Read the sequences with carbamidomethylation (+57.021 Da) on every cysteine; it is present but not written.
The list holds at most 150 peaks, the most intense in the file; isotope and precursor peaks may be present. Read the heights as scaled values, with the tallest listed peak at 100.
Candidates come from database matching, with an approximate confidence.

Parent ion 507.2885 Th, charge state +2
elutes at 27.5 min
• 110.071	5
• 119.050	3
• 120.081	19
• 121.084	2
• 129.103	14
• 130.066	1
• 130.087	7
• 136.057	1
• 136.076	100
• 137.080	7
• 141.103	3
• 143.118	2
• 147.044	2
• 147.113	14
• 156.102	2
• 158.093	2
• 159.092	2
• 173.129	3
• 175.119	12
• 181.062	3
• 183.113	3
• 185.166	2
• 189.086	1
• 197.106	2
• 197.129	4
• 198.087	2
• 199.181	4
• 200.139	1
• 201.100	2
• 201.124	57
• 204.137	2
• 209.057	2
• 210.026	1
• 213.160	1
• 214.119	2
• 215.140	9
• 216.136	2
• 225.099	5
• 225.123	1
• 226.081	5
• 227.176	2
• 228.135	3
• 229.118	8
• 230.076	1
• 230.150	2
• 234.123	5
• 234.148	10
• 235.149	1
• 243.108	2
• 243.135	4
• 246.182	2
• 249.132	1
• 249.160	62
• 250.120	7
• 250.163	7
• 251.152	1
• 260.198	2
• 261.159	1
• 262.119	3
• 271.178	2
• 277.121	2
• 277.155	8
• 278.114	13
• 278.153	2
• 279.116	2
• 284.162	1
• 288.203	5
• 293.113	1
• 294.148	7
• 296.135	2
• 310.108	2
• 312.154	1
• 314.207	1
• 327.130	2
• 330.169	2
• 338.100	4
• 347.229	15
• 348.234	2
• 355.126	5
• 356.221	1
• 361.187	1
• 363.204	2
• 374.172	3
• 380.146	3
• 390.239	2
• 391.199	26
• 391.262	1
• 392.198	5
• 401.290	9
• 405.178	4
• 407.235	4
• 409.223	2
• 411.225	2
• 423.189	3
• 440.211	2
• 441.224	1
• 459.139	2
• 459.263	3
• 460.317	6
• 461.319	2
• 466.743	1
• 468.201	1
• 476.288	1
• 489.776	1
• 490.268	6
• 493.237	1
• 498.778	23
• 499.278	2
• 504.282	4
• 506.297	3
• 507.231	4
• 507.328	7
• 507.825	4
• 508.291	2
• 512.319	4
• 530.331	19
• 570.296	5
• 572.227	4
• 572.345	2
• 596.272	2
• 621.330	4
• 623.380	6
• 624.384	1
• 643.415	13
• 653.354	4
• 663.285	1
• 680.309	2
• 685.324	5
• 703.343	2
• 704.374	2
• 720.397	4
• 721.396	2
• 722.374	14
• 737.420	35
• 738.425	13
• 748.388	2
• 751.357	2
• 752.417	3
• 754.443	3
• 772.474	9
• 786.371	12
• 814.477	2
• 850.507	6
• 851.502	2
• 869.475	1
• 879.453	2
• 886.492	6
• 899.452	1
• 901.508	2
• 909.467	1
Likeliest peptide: YINYILSK
How sure: 99%
Modified residues: none; Molecular formula: C49H76N10O13; Monoisotopic mass: 1012.5593 Da; Mass error: +3.1 ppm; Intensity explained: 56%; Backbone bonds with an ion: 7 of 7
Peak assignments: 136.076 = imm Y, 249.160 = a2, 201.124 = int(LS), 737.420 = y6, 391.199 = b3, 498.778 = parent-NH3++, 347.229 = y3, 129.103 = y1-H2O, 147.113 = y1, 738.425 = y6 isotope, 278.114 = int(NY), 234.148 = y2, 277.155 = b2, 137.080 = imm Y isotope, 250.163 = a2 isotope, 130.087 = y1-NH3, 250.120 = int(NY-CO), 850.507 = y7, 460.317 = y4, 623.380 = y5, 392.198 = b3 isotope, 504.282 = int(INYI), 720.397 = y6-NH3, 199.181 = int(IL-CO), 228.135 = int(IN), 183.113 = int(LS-H2O), 173.129 = int(LS-CO), 374.172 = b3-NH3, 499.278 = parent-NH3++ isotope, 216.136 = y2-H2O, 363.204 = a3, 279.116 = int(NY) isotope, 348.234 = y3 isotope, 721.396 = y6-NH3 isotope, 227.176 = int(IL), 461.319 = y4 isotope, 390.239 = int(YIL), 624.384 = y5 isotope, 314.207 = int(ILS), 200.139 = int(IN-CO)
Looks chimeric with: NFVLETYK (2+), giving 262.119 = b2, 361.187 = b3, 411.225 = y3, 653.354 = y5, 752.417 = y6

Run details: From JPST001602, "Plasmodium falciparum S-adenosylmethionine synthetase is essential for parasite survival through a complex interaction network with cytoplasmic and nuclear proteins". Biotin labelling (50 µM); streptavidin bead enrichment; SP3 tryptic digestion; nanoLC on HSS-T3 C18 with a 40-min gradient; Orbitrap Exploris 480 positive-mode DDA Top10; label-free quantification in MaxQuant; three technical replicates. Conditions of this sample: organism: Plasmodium falciparum; strain: NF54; extract: streptavidin pull-down of biotinylated proteins; method: nanoLC-MS/MS Orbitrap Exploris 480 DDA positive mode. Proteins were proteolysed with trypsin. The peptide ions were fragmented by HCD.